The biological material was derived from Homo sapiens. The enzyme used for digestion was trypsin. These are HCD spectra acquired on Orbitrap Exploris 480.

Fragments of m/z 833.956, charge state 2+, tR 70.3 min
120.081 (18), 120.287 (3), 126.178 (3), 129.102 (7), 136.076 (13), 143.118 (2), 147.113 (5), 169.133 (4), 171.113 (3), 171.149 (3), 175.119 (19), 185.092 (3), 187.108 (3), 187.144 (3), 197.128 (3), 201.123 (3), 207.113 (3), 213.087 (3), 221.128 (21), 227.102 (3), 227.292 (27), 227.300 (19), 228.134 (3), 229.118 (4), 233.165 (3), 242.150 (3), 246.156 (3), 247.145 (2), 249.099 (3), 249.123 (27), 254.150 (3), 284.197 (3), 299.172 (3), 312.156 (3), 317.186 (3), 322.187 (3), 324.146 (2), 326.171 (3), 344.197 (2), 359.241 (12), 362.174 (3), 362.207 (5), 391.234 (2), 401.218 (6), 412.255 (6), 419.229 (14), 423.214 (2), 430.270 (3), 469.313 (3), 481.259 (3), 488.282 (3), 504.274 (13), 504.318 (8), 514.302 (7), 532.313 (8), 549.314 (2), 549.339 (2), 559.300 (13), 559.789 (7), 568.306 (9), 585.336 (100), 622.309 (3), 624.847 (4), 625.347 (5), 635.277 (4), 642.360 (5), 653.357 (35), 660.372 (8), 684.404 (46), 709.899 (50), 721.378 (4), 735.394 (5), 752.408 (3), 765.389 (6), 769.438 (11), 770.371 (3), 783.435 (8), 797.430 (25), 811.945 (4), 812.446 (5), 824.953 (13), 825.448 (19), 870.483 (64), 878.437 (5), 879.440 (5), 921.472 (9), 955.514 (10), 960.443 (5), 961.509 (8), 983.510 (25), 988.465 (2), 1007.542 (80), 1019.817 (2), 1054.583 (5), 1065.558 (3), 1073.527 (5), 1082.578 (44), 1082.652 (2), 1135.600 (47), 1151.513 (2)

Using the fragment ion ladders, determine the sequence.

The neutral mass of the precursor (m/z 833.956, 2+) is 1665.897 Da.

Starting from water plus a proton (19.018), the y series reads from the C-terminus:
y1 175.119: +156.101 = R
y2 246.156: +71.037 = A
y3 359.241: +113.085 = L/I
y4 488.282: +129.041 = E
y5 585.336: +97.054 = P
y6 684.404: +99.068 = V
y7 870.483: +186.079 = W
y8 1007.542: +137.059 = H
y9 1135.600: +128.058 = Q
From the last y ion to the whole peptide (MH+): 531.30 = an unassigned stretch

b ions in order from the N-terminus, measured from a proton (1.007):
b2 249.123: +248.116 = maybe F + T; order not shown
b3 362.207: +113.084 = L/I
b4 419.229: +57.022 = G
b5 532.313: +113.084 = L/I
b6 660.372: +128.059 = Q
b7 797.430: +137.058 = H
b8 983.510: +186.080 = W
b9 1082.578: +99.068 = V

Sequence with mass gaps: [248.116 Da]LGLQHWVPELAR. L = Leu or Ile.

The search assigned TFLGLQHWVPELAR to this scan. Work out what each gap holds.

248.116: TF, 248.116 by calculation
The peptide's calculated mass is 1665.899 Da.

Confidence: confident
Peak labels:
- Imm-F, 120.081
- int LG-CO, 143.118
- int VP-CO, 169.133
- int LG, 171.113
- y1, 175.119
- int VP, 197.128
- a2, 221.128
- int PE, 227.102
- int LQ, 242.150
- y2, 246.156
- b2, 249.123
- int LGL, 284.197
- int GLQ, 299.172
- int HW, 324.146
- int VPE, 326.171
- b3-H2O, 344.197
- y3, 359.241
- b3, 362.207
- a4, 391.234
- b4-H2O, 401.218
- int LGLQ, 412.255
- b4, 419.229
- int HWV, 423.214
- y4, 488.282
- y8²⁺, 504.274
- a5, 504.318
- b5-H2O, 514.302
- b5, 532.313
- y9-H2O²⁺, 559.300
- y9-NH3²⁺, 559.789
- y9²⁺, 568.306
- y5, 585.336
- y10²⁺, 624.847
- y10²⁺ iso1, 625.347
- b6-H2O, 642.360
- y11²⁺, 653.357
- b6, 660.372
- y6, 684.404
- y12²⁺, 709.899
- a7, 769.438
- y13²⁺, 783.435
- b7, 797.430
- prec-H2O²⁺, 824.953
- prec-NH3²⁺, 825.448
- y7, 870.483
- a8, 955.514
- b8, 983.510
- y8, 1007.542
- a9, 1054.583
- b9-NH3, 1065.558
- b9, 1082.578
- y9, 1135.600